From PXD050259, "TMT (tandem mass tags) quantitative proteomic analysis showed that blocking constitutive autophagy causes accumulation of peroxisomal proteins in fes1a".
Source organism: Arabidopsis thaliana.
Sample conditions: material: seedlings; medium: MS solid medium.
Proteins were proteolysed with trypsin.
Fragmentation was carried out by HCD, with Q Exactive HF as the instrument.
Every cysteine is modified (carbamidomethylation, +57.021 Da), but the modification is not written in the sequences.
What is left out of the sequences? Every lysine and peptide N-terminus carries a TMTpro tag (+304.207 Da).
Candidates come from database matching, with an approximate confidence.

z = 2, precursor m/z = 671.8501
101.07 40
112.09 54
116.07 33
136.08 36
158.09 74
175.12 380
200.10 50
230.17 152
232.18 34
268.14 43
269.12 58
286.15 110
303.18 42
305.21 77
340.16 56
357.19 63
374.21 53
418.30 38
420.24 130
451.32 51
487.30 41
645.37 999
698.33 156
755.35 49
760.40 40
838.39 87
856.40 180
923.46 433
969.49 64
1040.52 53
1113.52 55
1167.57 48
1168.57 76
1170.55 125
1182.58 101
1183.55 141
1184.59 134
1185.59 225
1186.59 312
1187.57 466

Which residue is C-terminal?
Arginine [R].

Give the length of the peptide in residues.
9 residues long.

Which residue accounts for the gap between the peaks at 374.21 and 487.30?
Gap: 113.09 | Match: leucine or isoleucine (L/I) | Residue mass: 113.08

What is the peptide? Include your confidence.
DYDGTLAQR
Est. probability: 99%

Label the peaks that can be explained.
  101.07 imm. Q
  112.09 imm. R-NH3
  136.08 imm. Y
  158.09 y1-NH3
  175.12 y1
  200.10 int(AQ)
  286.15 y2-NH3
  303.18 y2
  305.21 cleaved tag
  357.19 y3-NH3
  374.21 y3
  420.24 b1
  487.30 y4
  645.37 y6
  698.33 b3
  755.35 b4
  760.40 y7
  838.39 b5-H2O
  856.40 b5
  923.46 y8
  969.49 b6
  1040.52 b7
  1168.57 b8

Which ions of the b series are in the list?
b1, b3, b4, b5, b6, b7 and b8.

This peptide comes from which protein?
ATP-dependent Clp protease proteolytic subunit-related protein 1, chloroplastic (CLPR1, Q9XJ35), residues 363 to 371 (not unique: other genes encoding it, 1).

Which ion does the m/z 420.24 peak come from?
The signal at m/z 420.24 is annotated b1: the first residue (D), charge 1+.

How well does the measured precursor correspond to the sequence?
m/z calculated: 671.8497. Resulting error: +0.5 ppm.